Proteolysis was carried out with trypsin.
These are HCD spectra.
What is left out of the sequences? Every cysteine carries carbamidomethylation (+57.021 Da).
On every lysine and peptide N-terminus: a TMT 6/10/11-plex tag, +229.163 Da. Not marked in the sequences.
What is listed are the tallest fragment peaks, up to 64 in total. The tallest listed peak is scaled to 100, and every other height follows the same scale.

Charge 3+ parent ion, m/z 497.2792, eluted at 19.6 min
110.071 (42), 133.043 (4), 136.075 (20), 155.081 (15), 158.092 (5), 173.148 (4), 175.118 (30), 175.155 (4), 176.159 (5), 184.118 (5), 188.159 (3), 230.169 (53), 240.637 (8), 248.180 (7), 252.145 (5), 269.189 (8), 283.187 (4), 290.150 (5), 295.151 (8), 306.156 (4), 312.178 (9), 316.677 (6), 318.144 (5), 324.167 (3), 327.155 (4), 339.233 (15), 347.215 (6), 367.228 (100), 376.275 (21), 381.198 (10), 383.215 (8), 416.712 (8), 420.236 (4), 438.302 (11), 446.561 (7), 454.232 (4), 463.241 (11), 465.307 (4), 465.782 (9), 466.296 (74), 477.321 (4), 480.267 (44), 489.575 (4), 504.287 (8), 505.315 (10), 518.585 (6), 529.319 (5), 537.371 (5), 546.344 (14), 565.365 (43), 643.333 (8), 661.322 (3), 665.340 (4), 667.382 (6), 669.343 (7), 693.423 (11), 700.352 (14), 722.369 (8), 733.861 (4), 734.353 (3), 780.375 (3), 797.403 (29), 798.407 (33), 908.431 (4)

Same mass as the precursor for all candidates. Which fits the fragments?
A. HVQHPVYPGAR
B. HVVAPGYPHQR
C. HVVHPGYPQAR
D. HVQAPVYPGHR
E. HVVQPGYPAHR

E

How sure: almost certain, 99%
Fragment annotation: 110.07: imm(H) | 136.08: imm(Y) | 155.08: PG internal | 158.09: y1-17 | 175.12: y1 | 184.12: b1(2+) | 230.17: intact tag | 240.64: y4(2+) | 283.19: b3(2+) | 295.15: y2-17 | 306.16: PAH internal | 312.18: y2 | 318.14: PGY internal | 339.23: a1 | 347.22: b4(2+) | 367.23: b1 | 383.22: y3 | 438.30: a2 | 466.30: b2 | 480.27: y4 | 537.37: a3 | 565.37: b3 | 643.33: y5 | 693.42: b4 | 700.35: y6 | 780.38: y7-17 | 797.40: y7 | 908.43: y8-17